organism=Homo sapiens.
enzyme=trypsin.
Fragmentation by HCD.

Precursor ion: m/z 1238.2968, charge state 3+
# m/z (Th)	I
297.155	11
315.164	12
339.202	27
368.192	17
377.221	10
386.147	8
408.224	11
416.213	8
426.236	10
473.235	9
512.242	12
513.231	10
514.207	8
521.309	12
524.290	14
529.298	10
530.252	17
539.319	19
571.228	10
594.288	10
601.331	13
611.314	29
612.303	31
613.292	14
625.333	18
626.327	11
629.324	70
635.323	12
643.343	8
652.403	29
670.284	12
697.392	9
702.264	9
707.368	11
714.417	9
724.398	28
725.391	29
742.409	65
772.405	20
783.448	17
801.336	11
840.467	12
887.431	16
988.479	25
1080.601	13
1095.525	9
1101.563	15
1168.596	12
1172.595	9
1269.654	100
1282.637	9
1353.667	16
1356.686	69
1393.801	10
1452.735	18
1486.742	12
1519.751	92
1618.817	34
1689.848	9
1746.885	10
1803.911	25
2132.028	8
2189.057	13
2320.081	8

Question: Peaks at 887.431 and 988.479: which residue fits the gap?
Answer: Difference 101.048, in line with threonine (T) (residue mass 101.048).

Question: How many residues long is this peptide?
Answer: Its length is 36 residues.

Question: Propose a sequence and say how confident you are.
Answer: NVTASGVIPQISLIMGPC(cam)AGGAVYSPALTDFTFMVK
Conf.: secure

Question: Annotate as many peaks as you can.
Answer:
297.16	b3-H2O
315.16	b3
339.20	int(IPQ)
368.19	b4-H2O
377.22	y3
386.15	int(GPC(cam)A)
426.24	int(PQIS)
473.24	b5
512.24	b6-H2O
513.23	b6-NH3
514.21	int(PC(cam)AGGA)
524.29	y4
530.25	b6
539.32	int(PQISL)
601.33	a7
611.31	b7-H2O
612.30	b7-NH3
625.33	y5
626.33	y11-H2O++
629.32	b7
635.32	y11++
652.40	int(PQISLI)
714.42	a8
724.40	b8-H2O
742.41	b8
772.41	y6
887.43	y7
988.48	y8
1080.60	b11
1101.56	y9
1172.60	y10
1269.65	y11
1356.69	y12
1393.80	b14
1519.75	y13
1618.82	y14
1689.85	y15
1746.89	y16
1803.91	y17
2132.03	y20
2189.06	y21
2320.08	y22

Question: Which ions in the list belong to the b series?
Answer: b3, b5, b6, b7, b8, b11 and b14.